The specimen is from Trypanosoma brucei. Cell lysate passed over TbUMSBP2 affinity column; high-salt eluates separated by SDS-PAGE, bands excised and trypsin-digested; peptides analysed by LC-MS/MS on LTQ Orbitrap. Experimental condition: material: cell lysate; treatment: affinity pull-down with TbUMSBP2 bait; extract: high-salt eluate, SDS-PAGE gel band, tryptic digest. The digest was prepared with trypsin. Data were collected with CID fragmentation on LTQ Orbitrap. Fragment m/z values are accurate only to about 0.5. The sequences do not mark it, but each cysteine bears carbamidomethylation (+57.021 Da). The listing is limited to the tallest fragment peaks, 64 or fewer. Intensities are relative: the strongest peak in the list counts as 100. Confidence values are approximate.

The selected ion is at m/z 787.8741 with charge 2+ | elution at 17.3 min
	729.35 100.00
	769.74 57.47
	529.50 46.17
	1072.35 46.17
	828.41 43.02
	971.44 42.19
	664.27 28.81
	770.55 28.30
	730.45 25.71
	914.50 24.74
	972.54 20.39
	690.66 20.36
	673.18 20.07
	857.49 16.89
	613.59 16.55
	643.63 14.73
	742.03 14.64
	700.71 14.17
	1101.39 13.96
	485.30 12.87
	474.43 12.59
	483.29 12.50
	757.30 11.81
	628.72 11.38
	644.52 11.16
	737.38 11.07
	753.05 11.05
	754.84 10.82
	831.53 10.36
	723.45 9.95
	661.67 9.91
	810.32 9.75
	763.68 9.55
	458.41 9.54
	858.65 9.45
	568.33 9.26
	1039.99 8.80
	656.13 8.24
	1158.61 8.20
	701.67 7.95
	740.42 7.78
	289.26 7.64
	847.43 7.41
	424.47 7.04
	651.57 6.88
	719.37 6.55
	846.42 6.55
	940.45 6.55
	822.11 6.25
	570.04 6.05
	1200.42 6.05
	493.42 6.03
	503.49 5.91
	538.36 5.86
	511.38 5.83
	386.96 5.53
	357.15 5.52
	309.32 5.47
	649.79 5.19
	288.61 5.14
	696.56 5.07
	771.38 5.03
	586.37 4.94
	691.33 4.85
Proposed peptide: MVGSGATGGGAPSAGGANR
Chance of being right: 99%
Molecular formula: C61H103N23O24S | Calculated mass: 1573.7267 Da | Precursor mass error: +4.4 ppm | Explained intensity: 44% | Cleavages seen: 9 of 18 | Measured neutral mass: 1573.734 Da
Fragment matches:
| m/z | ion |
|---|---|
| 289.26 | y2 |
| 357.15 | b4-H2O |
| 474.43 | y5 |
| 485.30 | b6-H2O |
| 586.37 | b7-H2O |
| 729.35 | y8 |
| 730.45 | y8 13C |
| 757.30 | b10-H2O |
| 828.41 | b11-H2O |
| 846.42 | b11 |
| 857.49 | y10 |
| 858.65 | y10 13C |
| 914.50 | y11 |
| 971.44 | y12 |
| 972.54 | y12 13C |
| 1072.35 | y13 |
| 1101.39 | b14 |
| 1158.61 | b15 |
| 1200.42 | y15 |